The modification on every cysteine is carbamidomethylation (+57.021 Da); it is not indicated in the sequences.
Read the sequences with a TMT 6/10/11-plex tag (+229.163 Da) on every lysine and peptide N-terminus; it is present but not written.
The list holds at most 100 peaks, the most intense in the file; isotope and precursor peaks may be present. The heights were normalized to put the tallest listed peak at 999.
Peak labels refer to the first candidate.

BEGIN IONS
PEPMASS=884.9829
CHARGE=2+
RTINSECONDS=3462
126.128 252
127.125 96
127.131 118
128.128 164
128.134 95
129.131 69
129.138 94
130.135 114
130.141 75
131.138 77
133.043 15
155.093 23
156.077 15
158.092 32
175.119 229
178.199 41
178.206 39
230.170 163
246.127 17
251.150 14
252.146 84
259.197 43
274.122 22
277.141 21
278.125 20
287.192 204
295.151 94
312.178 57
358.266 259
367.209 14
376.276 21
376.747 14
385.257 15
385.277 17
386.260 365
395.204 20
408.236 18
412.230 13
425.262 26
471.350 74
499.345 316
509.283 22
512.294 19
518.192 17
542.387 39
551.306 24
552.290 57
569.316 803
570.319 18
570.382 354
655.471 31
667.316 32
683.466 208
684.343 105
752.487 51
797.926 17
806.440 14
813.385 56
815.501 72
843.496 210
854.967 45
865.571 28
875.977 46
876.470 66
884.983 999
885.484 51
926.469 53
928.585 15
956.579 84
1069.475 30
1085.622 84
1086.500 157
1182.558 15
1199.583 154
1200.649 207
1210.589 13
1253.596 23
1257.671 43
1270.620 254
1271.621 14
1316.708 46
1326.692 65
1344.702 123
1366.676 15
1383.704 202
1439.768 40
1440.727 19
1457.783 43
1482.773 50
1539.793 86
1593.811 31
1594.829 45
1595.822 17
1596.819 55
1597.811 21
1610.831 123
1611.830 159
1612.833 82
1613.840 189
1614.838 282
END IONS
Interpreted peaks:
y1 +R 175.119
y2 +H 312.178
y3 +I 425.262
y4 +S 512.294
y5 +G 569.316
y6 +D 684.343
y7 +E 813.385
y8 +I 926.469
y9 +C 1086.500
y10 +L 1199.583
y11 +A 1270.620
y12 +I 1383.704
y13 +V 1482.773
b1 +G 287.192
b2 +V 386.260
b3 +I 499.345
b4 +A 570.382
b5 +L 683.466
b6 +C 843.496
b7 +I 956.579
b8 +E 1085.622
b9 +D 1200.649
b10 +G 1257.671
b11 +S 1344.702
b12 +I 1457.783
b13++ +H 797.926
y1-NH3 158.092
y2-NH3 295.151
y3-NH3 408.236
y5-H2O 551.306
y5-NH3 552.290
y6-NH3 667.316
y9-NH3 1069.475
y10-NH3 1182.558
y11-NH3 1253.596
y12-NH3 1366.676
b11-H2O 1326.692
b12-H2O 1439.768
a1 259.197
a2 358.266
a3 471.350
a4 542.387
a5 655.471
a6 815.501
a7 928.585
a11 1316.708
parent-H2O++ 875.977
parent-NH3++ 876.470
parent++ 884.983
int(LC-CO) 246.127
int(IH) 251.150
int(LC) 274.122
int(GSIH) 395.204
int(CIED) 518.192
immonium C(cam) 133.043
whole tag 230.170
reporter ion 126.128
reporter ion 127.125
reporter ion 127.131
reporter ion 128.128
reporter ion 128.134
reporter ion 129.131
reporter ion 129.138
reporter ion 130.135
reporter ion 130.141
reporter ion 131.138
y5 M+1 570.319
parent++ M+1 885.484
y11 M+1 1271.621
Candidates: {"GVIALCIEDGSIHR": "99%"}
Precursor mass error: +0.5 ppm
Backbone bonds with an ion: 13 of 13
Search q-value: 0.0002
Source protein: Succinate dehydrogenase [ubiquinone] flavoprotein subunit, mitochondrial (Sdha, Q8K2B3)
Residues whose order the peaks leave open: none

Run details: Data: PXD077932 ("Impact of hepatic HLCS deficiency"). Sample from Mus musculus. The sample: run type: fraction series; material: liver; genotype: Hlcs floxed; time: 24 h fasted; tmt mix: eGFP-injected control and iCre-injected Hlcs liver knockout; fraction: 4. Cleaved with trypsin. Recorded with HCD fragmentation (instrument: Orbitrap Fusion Lumos).